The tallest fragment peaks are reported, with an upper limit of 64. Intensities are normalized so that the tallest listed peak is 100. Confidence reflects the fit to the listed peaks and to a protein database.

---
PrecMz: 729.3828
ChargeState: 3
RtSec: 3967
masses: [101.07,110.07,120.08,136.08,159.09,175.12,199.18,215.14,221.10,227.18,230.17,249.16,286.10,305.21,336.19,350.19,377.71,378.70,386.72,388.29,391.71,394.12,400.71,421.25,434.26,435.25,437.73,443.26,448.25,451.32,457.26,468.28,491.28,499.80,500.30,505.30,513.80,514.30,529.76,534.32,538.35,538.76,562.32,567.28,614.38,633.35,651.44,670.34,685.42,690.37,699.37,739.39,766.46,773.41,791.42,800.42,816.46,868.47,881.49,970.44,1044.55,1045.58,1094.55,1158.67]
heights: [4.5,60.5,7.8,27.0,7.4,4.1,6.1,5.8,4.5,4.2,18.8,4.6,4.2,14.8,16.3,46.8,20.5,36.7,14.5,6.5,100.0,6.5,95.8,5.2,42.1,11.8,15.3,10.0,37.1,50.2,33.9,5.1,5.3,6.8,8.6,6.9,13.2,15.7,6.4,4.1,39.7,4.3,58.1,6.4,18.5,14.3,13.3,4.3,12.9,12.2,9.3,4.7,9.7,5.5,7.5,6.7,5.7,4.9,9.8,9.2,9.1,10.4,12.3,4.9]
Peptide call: [TMTpro]-ADAAGTTSDLYMAYK[TMTpro]
Confidence in the match: 98%
Modified residues: a TMTpro tag on the N-terminus and a TMTpro tag on K15 | Calculated monoisotopic mass: 2185.1222 Da | Mass error: +2.0 ppm | Matched intensity: 22% | Residues the ladder does not order: A1-D2, T7-Y11
Explained peaks: 451.32 -> y1+; 614.38 -> y2+; 685.42 -> y3+; 816.46 -> y4+; 491.28 -> b2+; 562.32 -> b3+; 633.35 -> b4+; 690.37 -> b5+; 791.42 -> b6+; 773.41 -> b6-H2O+; 534.32 -> a3+; 136.08 -> imm(Y); 305.21 -> tag ion
Looks chimeric with: [TMTpro]-EQHTLIIYDDLSK[TMTpro] [z=3] - 538.35 -> y2+; 651.44 -> y3+; 699.37 -> b3+; 766.46 -> y4+; 800.42 -> b4+; 881.49 -> y5+; 1044.55 -> y6+

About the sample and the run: Organism: Arabidopsis thaliana. Recorded for this sample: material: seedlings; medium: MS solid medium. Enzymatic digestion was performed using trypsin. Setup: Q Exactive HF, HCD.